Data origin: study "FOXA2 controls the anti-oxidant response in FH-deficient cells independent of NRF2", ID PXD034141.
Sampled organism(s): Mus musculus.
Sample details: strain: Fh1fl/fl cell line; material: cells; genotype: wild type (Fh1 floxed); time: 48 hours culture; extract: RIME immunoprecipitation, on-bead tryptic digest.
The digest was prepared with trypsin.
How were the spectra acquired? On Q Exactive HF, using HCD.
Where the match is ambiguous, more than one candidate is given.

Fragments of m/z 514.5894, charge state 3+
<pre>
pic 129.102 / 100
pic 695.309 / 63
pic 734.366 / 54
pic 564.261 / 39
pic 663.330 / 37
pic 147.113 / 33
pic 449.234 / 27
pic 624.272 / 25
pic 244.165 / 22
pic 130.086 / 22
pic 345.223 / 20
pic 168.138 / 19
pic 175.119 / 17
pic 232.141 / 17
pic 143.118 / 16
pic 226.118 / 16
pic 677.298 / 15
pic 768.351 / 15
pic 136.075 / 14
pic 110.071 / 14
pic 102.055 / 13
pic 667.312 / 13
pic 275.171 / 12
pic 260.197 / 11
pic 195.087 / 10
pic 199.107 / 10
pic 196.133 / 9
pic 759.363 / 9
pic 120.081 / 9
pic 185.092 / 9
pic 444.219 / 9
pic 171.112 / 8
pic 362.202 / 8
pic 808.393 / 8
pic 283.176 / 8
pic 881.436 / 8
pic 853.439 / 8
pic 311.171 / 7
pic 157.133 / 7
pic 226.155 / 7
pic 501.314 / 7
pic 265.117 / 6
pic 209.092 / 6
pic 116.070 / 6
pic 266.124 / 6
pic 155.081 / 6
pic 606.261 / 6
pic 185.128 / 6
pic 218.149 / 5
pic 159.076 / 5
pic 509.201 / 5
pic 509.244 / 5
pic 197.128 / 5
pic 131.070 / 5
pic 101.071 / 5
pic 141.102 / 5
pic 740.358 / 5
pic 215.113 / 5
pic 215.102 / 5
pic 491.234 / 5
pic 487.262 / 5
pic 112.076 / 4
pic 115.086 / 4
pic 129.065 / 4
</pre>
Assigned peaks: y1 +K (147.11), y2 +A (218.15), y3 +G (275.17), y4 +S (362.20), y5 +S (449.23), y6 +D (564.26), y7 +V (663.33), y8 +A (734.37), b2 +GH (195.09), b3 +A (266.12), b6 +GSV (509.24), b7 +D (624.27), b8 +A (695.31), b9 +I (808.39), y1-18 (129.10), y1-17 (130.09), b6-18 (491.23), b7-18 (606.26), b8-18 (677.30), a8 (667.31), internal-AG-28 (101.07), internal-AG (129.07), internal-AV-28 (143.12), internal-AI-28 (157.13), internal-AV (171.11), internal-AI (185.13), internal-VD (215.10), immonium H (110.07)
Top candidate: GHAGSVDAIAVDSSGAK 99%
PTMs: none; Chemical formula: C63H104N20O25; Precursor mass error: -1.2 ppm; Matched intensity: 62%; Bonds covered: 13 of 16; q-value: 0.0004; Source protein: Ribosome biogenesis protein WDR12 (Wdr12, Q9JJA4); Protein's organism: Mus musculus; Neutral mass: 1540.746 Da; Residues the ladder does not order: G1-H2, G4-V6